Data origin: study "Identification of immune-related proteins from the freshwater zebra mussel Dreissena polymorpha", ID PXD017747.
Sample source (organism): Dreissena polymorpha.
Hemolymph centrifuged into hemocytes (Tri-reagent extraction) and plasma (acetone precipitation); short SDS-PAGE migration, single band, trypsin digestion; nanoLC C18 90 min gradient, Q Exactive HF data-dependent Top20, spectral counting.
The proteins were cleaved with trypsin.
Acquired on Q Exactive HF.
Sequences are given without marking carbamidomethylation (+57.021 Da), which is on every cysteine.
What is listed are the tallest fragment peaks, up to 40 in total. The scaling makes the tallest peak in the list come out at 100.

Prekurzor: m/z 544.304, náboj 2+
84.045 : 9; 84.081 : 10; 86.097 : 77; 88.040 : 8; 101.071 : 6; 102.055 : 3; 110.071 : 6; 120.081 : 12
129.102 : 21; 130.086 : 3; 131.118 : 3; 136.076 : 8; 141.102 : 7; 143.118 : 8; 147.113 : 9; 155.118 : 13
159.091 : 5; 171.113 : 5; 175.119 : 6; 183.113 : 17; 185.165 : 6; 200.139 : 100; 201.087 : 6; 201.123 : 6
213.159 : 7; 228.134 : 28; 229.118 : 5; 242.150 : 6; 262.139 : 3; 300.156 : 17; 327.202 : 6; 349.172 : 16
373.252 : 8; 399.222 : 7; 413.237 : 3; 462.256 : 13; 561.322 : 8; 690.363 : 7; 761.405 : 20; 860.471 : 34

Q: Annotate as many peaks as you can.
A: 147.113 -> y1, 262.139 -> y2, 349.172 -> y3, 462.256 -> y4, 561.322 -> y5, 690.363 -> y6, 761.405 -> y7, 860.471 -> y8, 228.134 -> b2, 327.202 -> b3, 129.102 -> y1-H2O, 130.086 -> y1-NH3, 200.139 -> a2, 143.118 -> internal-VA-CO, 171.113 -> internal-VA, 183.113 -> internal-LS-H2O, 185.165 -> internal-IV-CO, 201.087 -> internal-AE, 201.123 -> internal-LS, 213.159 -> internal-IV, 229.118 -> internal-EV, 300.156 -> internal-VAE, 399.222 -> internal-VAEV, 413.237 -> internal-IVAE, 84.045 -> imm(E-H2O), 84.081 -> imm(K-NH3), 86.097 -> imm(L/I), 88.040 -> imm(D), 102.055 -> imm(E)

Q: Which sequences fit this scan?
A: NIVAEVLSDK [99%]

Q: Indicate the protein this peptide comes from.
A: Caspase-8 (DPMN_182807, A0A9D4DGD4), residues 729 to 738.

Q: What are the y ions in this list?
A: y1, y2, y3, y4, y5, y6, y7 and y8.

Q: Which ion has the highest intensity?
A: At m/z 200.139: a2, corresponding to the first 2 residues (NI), charge 1+, minus CO.

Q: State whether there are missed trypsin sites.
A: No missed sites.